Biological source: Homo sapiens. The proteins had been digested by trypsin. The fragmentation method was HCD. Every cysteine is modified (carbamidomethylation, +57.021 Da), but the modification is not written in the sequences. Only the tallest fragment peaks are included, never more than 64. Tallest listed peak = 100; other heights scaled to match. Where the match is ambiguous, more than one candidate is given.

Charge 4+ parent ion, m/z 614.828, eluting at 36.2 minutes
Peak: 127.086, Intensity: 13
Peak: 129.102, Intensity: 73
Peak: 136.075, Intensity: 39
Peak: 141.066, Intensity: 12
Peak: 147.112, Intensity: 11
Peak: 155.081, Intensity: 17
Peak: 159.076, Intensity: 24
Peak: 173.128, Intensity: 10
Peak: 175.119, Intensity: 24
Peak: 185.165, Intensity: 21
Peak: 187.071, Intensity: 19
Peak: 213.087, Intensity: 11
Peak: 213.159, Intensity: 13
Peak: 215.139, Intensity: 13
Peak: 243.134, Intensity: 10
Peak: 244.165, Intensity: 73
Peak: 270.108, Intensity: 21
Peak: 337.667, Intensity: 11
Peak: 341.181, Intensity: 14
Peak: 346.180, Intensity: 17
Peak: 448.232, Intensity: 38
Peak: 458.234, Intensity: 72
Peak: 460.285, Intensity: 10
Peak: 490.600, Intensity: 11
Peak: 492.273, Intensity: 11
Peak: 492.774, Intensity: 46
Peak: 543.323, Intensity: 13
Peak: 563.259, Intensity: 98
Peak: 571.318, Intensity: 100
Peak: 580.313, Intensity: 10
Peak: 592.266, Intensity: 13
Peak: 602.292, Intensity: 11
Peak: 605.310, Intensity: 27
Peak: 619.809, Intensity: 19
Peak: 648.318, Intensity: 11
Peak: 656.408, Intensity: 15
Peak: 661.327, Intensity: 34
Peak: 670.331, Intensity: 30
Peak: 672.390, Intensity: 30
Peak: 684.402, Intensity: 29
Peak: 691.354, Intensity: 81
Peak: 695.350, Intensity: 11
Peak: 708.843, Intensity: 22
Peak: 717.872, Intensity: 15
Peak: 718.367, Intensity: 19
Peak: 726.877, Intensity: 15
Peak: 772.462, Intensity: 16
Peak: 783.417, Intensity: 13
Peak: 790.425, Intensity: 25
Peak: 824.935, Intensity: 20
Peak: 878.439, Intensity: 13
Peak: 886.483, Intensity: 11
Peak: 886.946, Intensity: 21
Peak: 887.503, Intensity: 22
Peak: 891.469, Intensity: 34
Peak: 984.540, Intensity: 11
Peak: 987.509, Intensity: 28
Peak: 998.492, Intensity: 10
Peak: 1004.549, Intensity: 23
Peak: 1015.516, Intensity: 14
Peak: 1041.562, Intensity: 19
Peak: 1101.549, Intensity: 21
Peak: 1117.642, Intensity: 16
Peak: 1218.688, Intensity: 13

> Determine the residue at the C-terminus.
R (arginine).

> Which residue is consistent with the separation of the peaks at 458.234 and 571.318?
The observed gap, 113.084, agrees with the residue mass of leucine or isoleucine (L/I), 113.084.

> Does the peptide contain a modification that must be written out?
No modifications to list.

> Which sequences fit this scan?
ARTEIISTDNHTLLTVKDCIR
Posterior probability: 99%

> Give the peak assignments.
571.318 b5; 563.259 y4; 691.354 y5; 458.234 b4; 448.232 y3; 891.469 y7; 661.327 b12-H2O^2; 670.331 b12^2; 684.402 b6; 987.509 b9; 790.425 y6; 175.119 y1; 1004.549 y8; 1101.549 b10; 886.946 y15^2; 824.935 b15-H2O^2; 619.809 b11^2; 718.367 b13-NH3^2; 346.180 y5^2; 1117.642 y9; 656.408 a6; 726.877 b13^2; 717.872 b13-H2O^2; 543.323 a5; 783.417 b14^2; 215.139 internal TL; 878.439 y15-NH3^2; 1218.688 y10; 490.600 y12^3; 337.667 y5-NH3^2; 243.134 internal EI